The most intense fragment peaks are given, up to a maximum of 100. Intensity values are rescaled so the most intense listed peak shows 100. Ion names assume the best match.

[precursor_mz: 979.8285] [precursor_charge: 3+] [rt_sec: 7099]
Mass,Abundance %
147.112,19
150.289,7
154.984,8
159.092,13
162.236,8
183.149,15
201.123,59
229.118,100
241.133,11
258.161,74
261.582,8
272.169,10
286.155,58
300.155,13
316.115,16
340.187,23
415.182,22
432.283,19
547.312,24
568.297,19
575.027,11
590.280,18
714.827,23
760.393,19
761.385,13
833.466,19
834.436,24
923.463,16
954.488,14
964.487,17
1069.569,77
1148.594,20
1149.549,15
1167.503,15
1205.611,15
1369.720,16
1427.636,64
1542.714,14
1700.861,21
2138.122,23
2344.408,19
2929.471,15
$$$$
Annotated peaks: 147.112 y1 +K, 432.283 y4 +TLA, 833.466 y8, 964.487 y17++, 2138.122 y19 +PI, 1069.569 y19++, 1148.594 y21++ +GT, 1205.611 y22++ +N, 229.118 b2 +VE, 300.155 b3 +A, 415.182 b4 +D, 201.123 a2, 316.115 int EAD, 340.187 int PIE, 568.297 int PIEVE
Candidate sequences:
1. VEADLNGTPIEVETTSYK[+58.0055]VGMVNTLAK (very weak)
Measured neutral mass: 2936.464 Da

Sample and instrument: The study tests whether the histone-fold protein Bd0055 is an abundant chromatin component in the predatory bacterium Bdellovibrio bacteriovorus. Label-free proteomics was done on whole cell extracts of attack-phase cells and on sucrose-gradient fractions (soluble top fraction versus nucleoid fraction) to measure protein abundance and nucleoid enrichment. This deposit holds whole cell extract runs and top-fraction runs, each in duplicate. Conditions of this sample: organism: Bdellovibrio bacteriovorus; material: cells; extract: whole cell extract; method: Q Exactive, HCD, 120 min gradient. The protein sample was treated with trypsin for digestion. Fragmented by HCD.